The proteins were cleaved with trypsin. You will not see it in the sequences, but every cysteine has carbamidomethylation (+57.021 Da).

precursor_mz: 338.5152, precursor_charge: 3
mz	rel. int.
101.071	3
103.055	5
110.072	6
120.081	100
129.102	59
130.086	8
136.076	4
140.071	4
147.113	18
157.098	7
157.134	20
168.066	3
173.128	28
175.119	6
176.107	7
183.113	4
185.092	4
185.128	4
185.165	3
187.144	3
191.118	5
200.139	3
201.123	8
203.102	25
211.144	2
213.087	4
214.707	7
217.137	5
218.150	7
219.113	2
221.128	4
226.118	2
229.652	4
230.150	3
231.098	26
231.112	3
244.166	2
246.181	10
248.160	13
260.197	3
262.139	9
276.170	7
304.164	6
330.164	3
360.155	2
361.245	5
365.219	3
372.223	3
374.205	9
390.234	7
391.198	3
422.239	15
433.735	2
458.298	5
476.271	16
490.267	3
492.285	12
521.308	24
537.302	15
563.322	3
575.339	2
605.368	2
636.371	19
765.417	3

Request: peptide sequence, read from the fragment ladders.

The uncharged mass of the precursor at m/z 338.5152 (3+) is 1012.524 Da.

Reading from the C-terminal end, the y series starts at water plus a proton (19.018):
y1 147.113: +128.095 = K
y2 262.139: +115.026 = D
y3 390.234: +128.095 = K
y4 537.302: +147.068 = F
y5 636.371: +99.069 = V
y6 765.417: +129.046 = E
Last y ion to whole peptide (MH+): 248.11 = possibly F + T

Sequence with mass gaps: [248.11 Da]EVFKDK.

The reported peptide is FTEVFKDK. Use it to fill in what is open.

FT weighs 248.116, for the gap of 248.11.
Peptide mass: 1012.523 Da (calculated).

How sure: secure, 99%
Labelled peaks: immonium F 120.081 | y1-H2O 129.102 | y1-NH3 130.086 | y1 147.113 | a2 221.128 | b2-H2O 231.112 | y2 262.139 | int. TEV 330.164 | b3-H2O 360.155 | y3-H2O 372.223 | y6-H2O(2+) 374.205 | y3 390.234 | int. FKD 391.198 | y7(2+) 433.735 | int. VFKD 490.267 | y4 537.302 | y5 636.371 | y6 765.417